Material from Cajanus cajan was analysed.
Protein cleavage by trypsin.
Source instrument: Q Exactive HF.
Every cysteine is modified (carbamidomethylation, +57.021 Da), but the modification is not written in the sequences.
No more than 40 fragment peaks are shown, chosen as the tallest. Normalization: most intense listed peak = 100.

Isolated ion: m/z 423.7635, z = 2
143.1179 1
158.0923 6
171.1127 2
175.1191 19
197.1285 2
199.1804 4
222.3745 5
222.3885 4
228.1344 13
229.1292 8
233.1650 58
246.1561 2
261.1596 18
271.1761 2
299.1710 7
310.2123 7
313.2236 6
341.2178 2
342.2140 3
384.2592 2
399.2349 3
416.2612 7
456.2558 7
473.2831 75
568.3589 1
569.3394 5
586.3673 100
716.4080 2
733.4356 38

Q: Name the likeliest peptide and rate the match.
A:
1) IFIGGLAR | secure

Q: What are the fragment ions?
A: 143.1179 (internal-IG-28); 158.0923 (y1-17); 171.1127 (internal-IG); 175.1191 (y1); 228.1344 (internal-IGG); 229.1292 (y2-17); 233.1650 (a2); 246.1561 (y2); 261.1596 (b2); 299.1710 (internal-GGLA); 341.2178 (internal-IGGL); 342.2140 (y3-17); 399.2349 (y4-17); 416.2612 (y4); 456.2558 (y5-17); 473.2831 (y5); 569.3394 (y6-17); 586.3673 (y6); 716.4080 (y7-17); 733.4356 (y7)

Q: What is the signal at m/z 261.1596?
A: The ion observed at m/z 261.1596 is b2. It represents the first 2 residues (IF), charge 1+.

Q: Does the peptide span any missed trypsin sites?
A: It has none.